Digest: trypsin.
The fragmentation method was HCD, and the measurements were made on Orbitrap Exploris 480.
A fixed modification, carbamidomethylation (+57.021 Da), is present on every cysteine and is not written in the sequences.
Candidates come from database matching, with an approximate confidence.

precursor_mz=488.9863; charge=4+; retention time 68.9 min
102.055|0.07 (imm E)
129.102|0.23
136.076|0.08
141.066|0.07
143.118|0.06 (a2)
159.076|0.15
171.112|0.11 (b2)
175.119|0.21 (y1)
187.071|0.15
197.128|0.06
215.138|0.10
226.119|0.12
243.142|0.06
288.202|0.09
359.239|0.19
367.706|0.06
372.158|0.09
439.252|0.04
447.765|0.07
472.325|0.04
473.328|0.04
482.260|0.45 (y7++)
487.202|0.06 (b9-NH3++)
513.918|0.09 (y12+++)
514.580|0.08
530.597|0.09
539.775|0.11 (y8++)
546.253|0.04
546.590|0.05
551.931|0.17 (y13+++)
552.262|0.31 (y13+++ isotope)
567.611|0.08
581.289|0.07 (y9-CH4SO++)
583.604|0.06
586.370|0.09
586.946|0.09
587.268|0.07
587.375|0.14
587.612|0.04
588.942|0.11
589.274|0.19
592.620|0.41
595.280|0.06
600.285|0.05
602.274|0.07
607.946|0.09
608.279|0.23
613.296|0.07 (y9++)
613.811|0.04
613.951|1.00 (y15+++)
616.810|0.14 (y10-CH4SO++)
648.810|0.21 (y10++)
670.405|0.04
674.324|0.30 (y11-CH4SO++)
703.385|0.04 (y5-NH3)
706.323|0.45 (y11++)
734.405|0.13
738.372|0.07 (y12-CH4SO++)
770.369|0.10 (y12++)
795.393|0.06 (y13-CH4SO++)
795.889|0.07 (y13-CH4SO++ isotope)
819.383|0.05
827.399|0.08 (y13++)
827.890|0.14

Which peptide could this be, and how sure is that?
1. IGENKDAM[+15.9949]DGWFRLER | firm, 99%